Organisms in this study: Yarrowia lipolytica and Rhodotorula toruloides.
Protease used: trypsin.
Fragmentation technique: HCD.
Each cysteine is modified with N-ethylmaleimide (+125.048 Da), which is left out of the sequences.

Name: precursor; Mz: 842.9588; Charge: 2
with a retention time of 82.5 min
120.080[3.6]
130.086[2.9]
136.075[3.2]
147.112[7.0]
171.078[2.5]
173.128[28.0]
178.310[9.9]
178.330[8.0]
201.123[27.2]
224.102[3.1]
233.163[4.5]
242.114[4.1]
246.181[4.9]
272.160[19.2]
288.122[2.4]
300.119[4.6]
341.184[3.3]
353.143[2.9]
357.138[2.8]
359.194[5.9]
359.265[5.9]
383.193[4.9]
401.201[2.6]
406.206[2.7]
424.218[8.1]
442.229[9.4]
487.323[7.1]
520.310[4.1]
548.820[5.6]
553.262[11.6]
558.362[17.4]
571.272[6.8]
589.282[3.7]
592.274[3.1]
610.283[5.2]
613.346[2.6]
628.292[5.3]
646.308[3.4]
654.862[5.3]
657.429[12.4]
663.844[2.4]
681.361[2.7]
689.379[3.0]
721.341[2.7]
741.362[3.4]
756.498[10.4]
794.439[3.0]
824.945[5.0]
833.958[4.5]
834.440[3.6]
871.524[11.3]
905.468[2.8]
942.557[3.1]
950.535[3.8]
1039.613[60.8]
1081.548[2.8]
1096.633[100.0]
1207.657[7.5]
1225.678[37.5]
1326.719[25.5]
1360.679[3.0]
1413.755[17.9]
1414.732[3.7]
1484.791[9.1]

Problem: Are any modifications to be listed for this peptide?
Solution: Modifications to report: none.

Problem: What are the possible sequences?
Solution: SLASTEGPADVVAQLVK
Chance of being right: 99%
Other candidates: none

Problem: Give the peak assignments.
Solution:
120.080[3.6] ?
130.086[2.9] y1-NH3
136.075[3.2] ?
147.112[7.0] y1
171.078[2.5] ?
173.128[28.0] a2
178.310[9.9] ?
178.330[8.0] ?
201.123[27.2] b2
224.102[3.1] ?
233.163[4.5] ?
242.114[4.1] ?
246.181[4.9] y2
272.160[19.2] b3
288.122[2.4] ?
300.119[4.6] ?
341.184[3.3] b4-H2O
353.143[2.9] ?
357.138[2.8] ?
359.194[5.9] b4
359.265[5.9] y3
383.193[4.9] int. PADV
401.201[2.6] ?
406.206[2.7] ?
424.218[8.1] ?
442.229[9.4] b5-H2O
487.323[7.1] y4
520.310[4.1] y10²⁺
548.820[5.6] y11²⁺
553.262[11.6] ?
558.362[17.4] y5
571.272[6.8] b6-H2O
589.282[3.7] b6
592.274[3.1] ?
610.283[5.2] ?
613.346[2.6] y12²⁺
628.292[5.3] b7-H2O
646.308[3.4] b7
654.862[5.3] y13-H2O²⁺
657.429[12.4] y6
663.844[2.4] ?
681.361[2.7] ?
689.379[3.0] ?
721.341[2.7] ?
741.362[3.4] ?
756.498[10.4] y7
794.439[3.0] ?
824.945[5.0] ?
833.958[4.5] prec-H2O²⁺
834.440[3.6] prec-NH3²⁺
871.524[11.3] y8
905.468[2.8] ?
942.557[3.1] y9
950.535[3.8] ?
1039.613[60.8] y10
1081.548[2.8] ?
1096.633[100.0] y11
1207.657[7.5] y12-H2O
1225.678[37.5] y12
1326.719[25.5] y13
1360.679[3.0] ?
1413.755[17.9] y14
1414.732[3.7] ?
1484.791[9.1] y15